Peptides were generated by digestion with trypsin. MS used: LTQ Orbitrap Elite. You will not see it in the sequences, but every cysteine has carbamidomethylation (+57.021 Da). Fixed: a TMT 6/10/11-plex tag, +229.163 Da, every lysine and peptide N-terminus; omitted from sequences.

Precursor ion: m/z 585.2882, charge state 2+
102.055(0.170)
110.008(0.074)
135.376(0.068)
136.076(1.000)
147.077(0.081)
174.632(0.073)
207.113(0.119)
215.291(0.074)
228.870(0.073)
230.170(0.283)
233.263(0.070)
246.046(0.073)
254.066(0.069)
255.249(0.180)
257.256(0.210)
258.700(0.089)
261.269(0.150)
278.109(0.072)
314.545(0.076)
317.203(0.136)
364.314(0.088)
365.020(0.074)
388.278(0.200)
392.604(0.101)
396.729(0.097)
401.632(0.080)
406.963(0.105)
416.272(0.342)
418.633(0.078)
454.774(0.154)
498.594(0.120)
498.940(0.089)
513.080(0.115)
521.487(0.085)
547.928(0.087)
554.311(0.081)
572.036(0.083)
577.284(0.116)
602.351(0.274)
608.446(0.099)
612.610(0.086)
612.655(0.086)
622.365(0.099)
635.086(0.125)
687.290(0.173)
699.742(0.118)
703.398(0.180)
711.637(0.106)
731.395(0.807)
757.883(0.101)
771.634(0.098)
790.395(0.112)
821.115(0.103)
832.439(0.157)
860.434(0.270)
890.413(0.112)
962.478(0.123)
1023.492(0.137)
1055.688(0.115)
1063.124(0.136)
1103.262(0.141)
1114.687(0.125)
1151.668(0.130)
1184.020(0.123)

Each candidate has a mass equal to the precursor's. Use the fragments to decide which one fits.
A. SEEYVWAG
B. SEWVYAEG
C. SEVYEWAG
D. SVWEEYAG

Select D (SVWEEYAG). A count of matched b and y ions gives 3 for A, 2 for B, 3 for C and 7 for D.

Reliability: confident
Assignments: 102.055 (Imm-E) | 136.076 (Imm-Y) | 147.077 (y2) | 230.170 (intact tag) | 317.203 (b1) | 388.278 (a2) | 416.272 (b2) | 602.351 (b3) | 703.398 (a4) | 731.395 (b4) | 832.439 (a5) | 860.434 (b5) | 1023.492 (b6)